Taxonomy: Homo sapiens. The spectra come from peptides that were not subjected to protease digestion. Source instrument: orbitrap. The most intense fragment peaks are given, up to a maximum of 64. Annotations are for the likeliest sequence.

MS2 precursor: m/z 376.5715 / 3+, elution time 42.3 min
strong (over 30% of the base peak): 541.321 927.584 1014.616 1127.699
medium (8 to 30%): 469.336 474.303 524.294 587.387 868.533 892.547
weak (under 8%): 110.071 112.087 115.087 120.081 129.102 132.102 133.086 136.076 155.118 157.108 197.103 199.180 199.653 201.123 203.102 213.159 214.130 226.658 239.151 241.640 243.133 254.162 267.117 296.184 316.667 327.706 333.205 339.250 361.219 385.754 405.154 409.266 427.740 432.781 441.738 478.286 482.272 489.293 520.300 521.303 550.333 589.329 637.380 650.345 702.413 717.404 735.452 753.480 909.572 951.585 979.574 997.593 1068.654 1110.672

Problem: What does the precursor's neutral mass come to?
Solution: 1126.693 Da = 3 × (m/z − 1.00728).

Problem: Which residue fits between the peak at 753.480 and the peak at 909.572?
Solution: Gap: 156.092 | Match: arginine (R) | Residue mass: 156.101

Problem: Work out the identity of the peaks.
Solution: 112.087 = immonium R-NH3, 132.102 = y1, 157.108 = b2++, 201.123 = y2-H2O, 296.184 = b2-NH3, 327.706 = b5++, 409.266 = b3-NH3, 474.303 = y4, 524.294 = b4-NH3, 541.321 = b4, 587.387 = y5, 637.380 = b5-NH3, 702.413 = y6, 753.480 = b6, 892.547 = b7-NH3, 909.572 = b7, 979.574 = b8-NH3, 1127.699 = precursor

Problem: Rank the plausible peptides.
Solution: RRLDIVRSL, firm, 99%

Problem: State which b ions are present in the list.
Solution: b2, b4, b5, b6 and b7.

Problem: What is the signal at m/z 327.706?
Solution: Identity of m/z 327.706: b5++ - the first 5 residues (RRLDI), charge 2+.